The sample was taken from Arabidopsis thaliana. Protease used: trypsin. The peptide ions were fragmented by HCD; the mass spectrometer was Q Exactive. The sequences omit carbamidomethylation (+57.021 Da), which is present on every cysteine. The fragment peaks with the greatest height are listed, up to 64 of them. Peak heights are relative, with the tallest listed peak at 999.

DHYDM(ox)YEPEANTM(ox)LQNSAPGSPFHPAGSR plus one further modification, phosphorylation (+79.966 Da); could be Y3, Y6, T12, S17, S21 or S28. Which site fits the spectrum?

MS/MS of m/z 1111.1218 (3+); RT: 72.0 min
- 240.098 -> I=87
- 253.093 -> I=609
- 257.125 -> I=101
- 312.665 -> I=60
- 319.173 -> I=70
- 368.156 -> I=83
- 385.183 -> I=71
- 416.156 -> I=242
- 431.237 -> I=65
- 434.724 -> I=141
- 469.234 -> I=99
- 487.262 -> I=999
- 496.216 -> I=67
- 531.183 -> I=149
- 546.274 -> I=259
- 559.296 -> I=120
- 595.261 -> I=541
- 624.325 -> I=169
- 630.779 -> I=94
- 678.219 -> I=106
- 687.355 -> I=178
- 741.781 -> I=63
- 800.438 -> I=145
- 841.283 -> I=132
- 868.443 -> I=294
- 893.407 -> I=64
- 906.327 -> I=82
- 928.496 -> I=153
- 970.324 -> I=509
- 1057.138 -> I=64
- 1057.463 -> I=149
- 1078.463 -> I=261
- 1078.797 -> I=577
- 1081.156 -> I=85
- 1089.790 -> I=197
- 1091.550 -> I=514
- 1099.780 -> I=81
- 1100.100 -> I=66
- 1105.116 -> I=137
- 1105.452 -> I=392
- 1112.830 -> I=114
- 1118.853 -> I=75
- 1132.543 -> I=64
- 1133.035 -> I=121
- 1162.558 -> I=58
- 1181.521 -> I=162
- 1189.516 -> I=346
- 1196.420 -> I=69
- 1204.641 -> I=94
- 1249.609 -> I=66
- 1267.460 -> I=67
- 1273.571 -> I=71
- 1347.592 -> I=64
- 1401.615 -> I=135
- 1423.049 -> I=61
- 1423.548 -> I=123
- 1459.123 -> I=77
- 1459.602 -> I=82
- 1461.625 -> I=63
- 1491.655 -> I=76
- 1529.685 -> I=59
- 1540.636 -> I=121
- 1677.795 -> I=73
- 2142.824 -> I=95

The evidence from y11^2+ at 595.261, y11 at 1189.516 and b18 at 2142.824 fits S21 and not S17. The assignment to S21 agrees with y5 at 487.262, y6 at 624.325 and y8 at 868.443, while the assignment to S28 does not. Supporting ion data: y11^2+ at 595.261, y11 at 1189.516 and b18 at 2142.824. Fit: S21, not T12. Assigned site S21: DHYDM(ox)YEPEANTM(ox)LQNSAPGS(ph)PFHPAGSR.

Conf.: confident, 99%
Explained peaks: [(319.173, "y3"), (487.262, "y5"), (624.325, "y6"), (312.665, "y6^2+"), (868.443, "y8"), (434.724, "y8^2+"), (1189.516, "y11"), (595.261, "y11^2+"), (630.779, "y12^2+"), (1347.592, "y13"), (1461.625, "y14"), (1181.521, "y22^2+"), (253.093, "b2"), (416.156, "b3"), (531.183, "b4"), (678.219, "b5"), (841.283, "b6"), (970.324, "b7"), (1196.420, "b9"), (1267.460, "b10"), (741.781, "b12^2+"), (2142.824, "b18"), (1423.049, "b24^2+"), (469.234, "y9-98^2+"), (546.274, "y11-98^2+"), (1249.609, "y13-98"), (906.327, "b7-64"), (1078.463, "p-98^3+"), (1089.790, "p-64^3+"), (1105.116, "p-18^3+"), (1105.452, "p-17^3+"), (1078.797, "p-98^3+ isotope"), (1423.548, "b24^2+ isotope")]